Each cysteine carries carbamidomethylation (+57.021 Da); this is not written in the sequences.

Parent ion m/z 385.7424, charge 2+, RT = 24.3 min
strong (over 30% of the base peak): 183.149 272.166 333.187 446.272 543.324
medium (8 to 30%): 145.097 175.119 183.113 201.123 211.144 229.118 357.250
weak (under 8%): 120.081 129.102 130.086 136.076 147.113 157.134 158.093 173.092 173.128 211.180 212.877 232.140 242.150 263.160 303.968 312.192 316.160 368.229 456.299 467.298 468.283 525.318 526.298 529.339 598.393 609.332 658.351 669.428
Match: TALQPLK (0.90)
Molecular formula: C35H63N9O10 | Share of listed intensity explained: 10% | Bond coverage: 4 of 6 | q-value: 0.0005 | Taxon: Homo sapiens
Fragment annotation:
* 129.102 = y1-H2O
* 130.086 = y1-NH3
* 145.097 = a2
* 147.113 = y1
* 173.092 = b2
* 357.250 = y3
* 467.298 = y4-H2O
* 468.283 = y4-NH3
* 598.393 = y5
* 669.428 = y6

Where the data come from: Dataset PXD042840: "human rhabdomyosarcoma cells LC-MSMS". Source species: Homo sapiens. Sample conditions: strain: RD cell line; EV-A71 strain H; material: cells; medium: DMEM with 2% FBS; treatment: EV-A71 infection + Pien Tze Huang; dose: 20 µg/mL Pien Tze Huang; MOI 0.01; time: 24 h. Enzyme: trypsin. Instrument: Q Exactive HF, HCD.